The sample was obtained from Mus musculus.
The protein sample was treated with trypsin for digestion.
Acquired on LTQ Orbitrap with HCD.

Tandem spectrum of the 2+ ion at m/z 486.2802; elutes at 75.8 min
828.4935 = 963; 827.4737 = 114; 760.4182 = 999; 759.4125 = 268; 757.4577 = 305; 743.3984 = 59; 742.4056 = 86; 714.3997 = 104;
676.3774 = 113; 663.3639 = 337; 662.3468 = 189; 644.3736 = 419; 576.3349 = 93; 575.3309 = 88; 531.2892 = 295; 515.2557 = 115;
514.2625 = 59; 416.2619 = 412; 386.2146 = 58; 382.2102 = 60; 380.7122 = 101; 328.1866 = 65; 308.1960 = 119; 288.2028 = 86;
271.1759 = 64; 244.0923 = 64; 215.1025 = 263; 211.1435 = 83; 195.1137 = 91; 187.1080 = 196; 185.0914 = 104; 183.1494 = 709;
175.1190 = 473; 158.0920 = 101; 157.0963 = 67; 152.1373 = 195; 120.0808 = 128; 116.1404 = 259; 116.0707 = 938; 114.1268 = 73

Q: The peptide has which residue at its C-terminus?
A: Arginine, written R.

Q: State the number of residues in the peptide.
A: Length: 8 residues.

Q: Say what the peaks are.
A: y1 (175.12), y2 (288.20), y3 (416.26), y4 (531.29), y5 (644.37), y6 (757.46), y7 (828.49), b2 (215.10), b3 (328.19), y1-NH3 (158.09), y2-NH3 (271.18), y4-NH3 (514.26), a1 (116.07), a2 (187.11), internal DQ (244.09)

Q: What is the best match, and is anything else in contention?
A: [+28.0313]-DALLDQIR
Confidence: 90%
Close rivals: none

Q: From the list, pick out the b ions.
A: b2 and b3.